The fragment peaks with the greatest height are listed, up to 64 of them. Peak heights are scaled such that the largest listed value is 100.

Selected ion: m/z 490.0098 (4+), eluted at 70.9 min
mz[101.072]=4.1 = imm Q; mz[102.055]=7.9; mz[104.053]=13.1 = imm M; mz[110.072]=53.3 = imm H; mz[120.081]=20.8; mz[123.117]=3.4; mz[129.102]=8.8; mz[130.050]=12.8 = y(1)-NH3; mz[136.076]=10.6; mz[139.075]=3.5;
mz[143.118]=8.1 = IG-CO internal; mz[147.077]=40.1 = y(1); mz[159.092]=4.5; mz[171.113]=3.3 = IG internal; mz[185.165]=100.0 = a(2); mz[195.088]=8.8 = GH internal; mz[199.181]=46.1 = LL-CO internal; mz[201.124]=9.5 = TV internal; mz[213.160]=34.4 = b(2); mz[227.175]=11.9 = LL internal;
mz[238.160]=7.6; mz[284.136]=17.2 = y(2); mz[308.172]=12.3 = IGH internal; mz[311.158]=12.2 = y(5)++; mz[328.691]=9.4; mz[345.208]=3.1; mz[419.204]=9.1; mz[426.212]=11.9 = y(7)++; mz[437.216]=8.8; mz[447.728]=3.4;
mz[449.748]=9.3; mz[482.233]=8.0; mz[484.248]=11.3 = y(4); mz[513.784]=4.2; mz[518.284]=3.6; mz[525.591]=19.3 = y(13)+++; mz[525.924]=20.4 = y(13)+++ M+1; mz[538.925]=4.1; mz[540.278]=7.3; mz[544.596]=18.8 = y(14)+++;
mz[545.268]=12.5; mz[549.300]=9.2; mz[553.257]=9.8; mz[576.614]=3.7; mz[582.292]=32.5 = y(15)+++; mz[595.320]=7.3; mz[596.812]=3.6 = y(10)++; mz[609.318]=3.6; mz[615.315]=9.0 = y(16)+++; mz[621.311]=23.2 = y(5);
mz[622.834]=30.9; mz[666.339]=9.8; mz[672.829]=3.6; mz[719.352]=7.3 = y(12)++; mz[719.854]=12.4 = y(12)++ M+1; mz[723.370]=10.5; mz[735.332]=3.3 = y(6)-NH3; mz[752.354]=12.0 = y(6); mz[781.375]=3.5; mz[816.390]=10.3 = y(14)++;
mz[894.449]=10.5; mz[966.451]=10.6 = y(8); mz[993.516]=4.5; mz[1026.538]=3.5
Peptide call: LVIGHNMLLDVMHTVHQ (very high)
Calculated mass: 1956.0074 Da; Error: +1.4 ppm; Share of listed intensity explained: 69%; Measured neutral mass: 1956.010 Da; Stretches of unproven order: N6-M7, T14-V15

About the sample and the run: Species of origin: Homo sapiens. Recorded for this sample: strain: Jurkat; extract: K-GG peptide immunoprecipitation; method: SILAC triple labelling (light/medium/heavy), basic reversed-phase fractionation; fraction: basic reversed-phase fraction 1. For these spectra the fragmentation method was HCD.